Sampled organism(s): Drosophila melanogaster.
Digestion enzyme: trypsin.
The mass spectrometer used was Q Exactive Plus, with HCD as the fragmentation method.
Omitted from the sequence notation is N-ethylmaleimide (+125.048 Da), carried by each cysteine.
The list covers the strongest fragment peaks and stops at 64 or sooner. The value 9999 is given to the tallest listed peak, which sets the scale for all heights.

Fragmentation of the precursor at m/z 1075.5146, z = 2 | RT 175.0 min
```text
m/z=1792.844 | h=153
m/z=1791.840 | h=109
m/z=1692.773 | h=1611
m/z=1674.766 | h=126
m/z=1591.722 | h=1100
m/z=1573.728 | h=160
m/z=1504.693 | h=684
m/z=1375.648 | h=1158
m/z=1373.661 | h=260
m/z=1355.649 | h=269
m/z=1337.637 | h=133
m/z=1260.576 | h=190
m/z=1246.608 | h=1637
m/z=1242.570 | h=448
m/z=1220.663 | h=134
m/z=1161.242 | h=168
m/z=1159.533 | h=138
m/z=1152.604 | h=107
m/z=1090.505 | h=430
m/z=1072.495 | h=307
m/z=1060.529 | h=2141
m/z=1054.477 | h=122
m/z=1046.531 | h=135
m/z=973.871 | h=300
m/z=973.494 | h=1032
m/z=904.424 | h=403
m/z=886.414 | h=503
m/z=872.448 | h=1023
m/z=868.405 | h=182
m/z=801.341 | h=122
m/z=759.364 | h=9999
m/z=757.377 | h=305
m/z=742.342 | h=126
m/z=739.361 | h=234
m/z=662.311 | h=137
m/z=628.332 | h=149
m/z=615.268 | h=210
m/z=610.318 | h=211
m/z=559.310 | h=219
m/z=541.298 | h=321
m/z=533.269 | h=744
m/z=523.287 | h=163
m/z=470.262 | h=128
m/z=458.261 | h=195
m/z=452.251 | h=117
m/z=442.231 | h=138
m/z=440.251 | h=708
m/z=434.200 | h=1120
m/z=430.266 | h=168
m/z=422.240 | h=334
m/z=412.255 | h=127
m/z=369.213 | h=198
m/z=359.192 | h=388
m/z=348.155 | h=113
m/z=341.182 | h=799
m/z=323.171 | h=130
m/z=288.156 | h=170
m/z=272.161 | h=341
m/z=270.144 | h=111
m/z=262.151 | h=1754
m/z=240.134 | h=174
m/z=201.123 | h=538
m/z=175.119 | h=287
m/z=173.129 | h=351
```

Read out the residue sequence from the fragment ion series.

Taking the precursor at m/z 1075.5146 with its charge of 2+, we get a neutral mass of 2149.015 Da.

y ladder (C-terminus first), start = water + proton (19.018):
y1 175.119: +156.101 = R
y2 262.151: +87.032 = S
y4 434.200: +172.049 = a gap (could be D + G, in either order)
y5 533.269: +99.069 = V
y6 662.311: +129.042 = E
y7 759.364: +97.053 = P
y8 872.448: +113.084 = L/I
y9 973.494: +101.046 = T
y10 1060.529: +87.035 = S
y11 1246.608: +186.079 = W
y12 1375.648: +129.040 = E
y13 1504.693: +129.045 = E
y14 1591.722: +87.029 = S
y15 1692.773: +101.051 = T
y16 1791.840: +99.067 = V
MH+ minus the last y ion: 358.18 = a gap, left open

b ions read from the N-terminal end; the starting point is a proton (1.007):
b2 201.123: +200.116 = a gap (could be L/I + S, or T + V, in either order)
b3 272.161: +71.038 = A
b4 359.192: +87.031 = S
b5 458.261: +99.069 = V
b6 559.310: +101.049 = T
b? 904.424: +345.114 = a gap, left open
b? 1090.505: +186.081 = W

That gives <200.116>ASVTSEEWSTLPEV<172.049>SR; these steps do not settle the rest. L stands for leucine or isoleucine, which have the same mass.

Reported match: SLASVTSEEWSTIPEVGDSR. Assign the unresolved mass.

200.116 = SL (calculated 200.116)
172.049 = GD (calculated 172.048)
Total: 2149.018 Da calculated, 2149.015 Da from the precursor.

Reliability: 0.99
Peak identities: 175.12 is y1 | 262.15 is y2 | 434.20 is y4 | 533.27 is y5 | 662.31 is y6 | 759.36 is y7 | 872.45 is y8 | 973.49 is y9 | 1060.53 is y10 | 1246.61 is y11 | 1375.65 is y12 | 1504.69 is y13 | 1591.72 is y14 | 1692.77 is y15 | 1791.84 is y16 | 201.12 is b2 | 272.16 is b3 | 359.19 is b4 | 458.26 is b5 | 559.31 is b6 | 904.42 is b9 | 1090.51 is b10 | 742.34 is y7-NH3 | 1573.73 is y14-H2O | 1674.77 is y15-H2O | 341.18 is b4-H2O | 440.25 is b5-H2O | 541.30 is b6-H2O | 628.33 is b7-H2O | 757.38 is b8-H2O | 886.41 is b9-H2O | 1072.50 is b10-H2O | 1159.53 is b11-H2O | 1260.58 is b12-H2O | 1373.66 is b13-H2O | 173.13 is a2 | 430.27 is a5 | 270.14 is internal SVT-H2O | 288.16 is internal SVT | 1792.84 is y16 iso1